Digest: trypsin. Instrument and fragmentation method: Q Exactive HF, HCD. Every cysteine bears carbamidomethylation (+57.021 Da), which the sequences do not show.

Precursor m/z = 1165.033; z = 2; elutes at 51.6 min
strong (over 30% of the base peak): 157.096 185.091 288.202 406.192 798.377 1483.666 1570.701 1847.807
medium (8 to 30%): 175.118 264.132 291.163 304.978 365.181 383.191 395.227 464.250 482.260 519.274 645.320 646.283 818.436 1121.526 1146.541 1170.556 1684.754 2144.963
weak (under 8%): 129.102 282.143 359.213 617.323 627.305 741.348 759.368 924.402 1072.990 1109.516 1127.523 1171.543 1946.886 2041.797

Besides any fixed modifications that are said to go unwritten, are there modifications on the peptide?
No, there is none to report.

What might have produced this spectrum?
1. SPPTVYNSPTDKEDYMTDLR: 0.99

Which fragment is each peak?
175.118 [y1]; 288.202 [y2]; 798.377 [y6]; 1170.556 [y9]; 1483.666 [y12]; 1570.701 [y13]; 1684.754 [y14]; 1847.807 [y15]; 924.402 [y15 2+]; 1946.886 [y16]; 2144.963 [y18]; 1072.990 [y18 2+]; 1121.526 [y19 2+]; 185.091 [b2]; 282.143 [b3]; 383.191 [b4]; 482.260 [b5]; 645.320 [b6]; 759.368 [b7]; 264.132 [b3-H2O]; 365.181 [b4-H2O]; 464.250 [b5-H2O]; 627.305 [b6-H2O]; 741.348 [b7-H2O]; 157.096 [a2]; 617.323 [a6]; 395.227 [int PPTV]

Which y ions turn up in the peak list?
y1, y2, y6, y9, y12, y13, y14, y15, y16, y18 and y19.

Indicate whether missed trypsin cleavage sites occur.
Uncut after K12; total 1.